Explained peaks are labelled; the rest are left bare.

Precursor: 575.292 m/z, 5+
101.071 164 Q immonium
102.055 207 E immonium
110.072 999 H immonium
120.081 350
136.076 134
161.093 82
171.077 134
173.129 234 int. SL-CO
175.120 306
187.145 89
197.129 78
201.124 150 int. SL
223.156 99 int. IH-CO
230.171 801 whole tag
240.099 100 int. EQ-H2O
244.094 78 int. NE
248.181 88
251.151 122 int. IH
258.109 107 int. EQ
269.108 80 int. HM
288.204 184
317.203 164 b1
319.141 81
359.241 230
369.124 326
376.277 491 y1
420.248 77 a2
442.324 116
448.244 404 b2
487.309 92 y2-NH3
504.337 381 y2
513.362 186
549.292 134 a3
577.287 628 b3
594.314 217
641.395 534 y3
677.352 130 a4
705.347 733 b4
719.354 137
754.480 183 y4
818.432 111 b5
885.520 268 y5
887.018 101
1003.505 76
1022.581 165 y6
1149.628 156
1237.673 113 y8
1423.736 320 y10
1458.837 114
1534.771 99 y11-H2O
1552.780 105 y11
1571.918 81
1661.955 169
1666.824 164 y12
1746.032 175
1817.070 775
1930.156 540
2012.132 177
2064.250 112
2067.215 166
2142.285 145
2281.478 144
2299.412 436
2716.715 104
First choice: (+229.16)-SMEQLTSSLNEGENTHMIHQK(+229.16)
Chance of being right: 0.99
Theoretical neutral mass: 2871.4261 Da; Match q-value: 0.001; Residues whose order the peaks leave open: T6-L9, G12-E13, N14-T15

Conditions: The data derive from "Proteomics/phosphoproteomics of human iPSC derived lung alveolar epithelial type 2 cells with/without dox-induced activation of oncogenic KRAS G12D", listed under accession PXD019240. This one is from Homo sapiens. The sample: strain: iPSC line with NKX2-1 GFP and SFTPC tdTomato reporters; material: iPSC-derived alveolar epithelial type 2 cells; genotype: doxycycline-inducible KRAS G12D in AAVS1; extract: whole proteome; tmt mix: doxycycline vs vehicle. Proteins were subjected to digestion with trypsin. MS/MS acquired on Q Exactive HF-X. These are deconvoluted peaks, so an ion of higher charge, the precursor included, can appear at its 1+ m/z.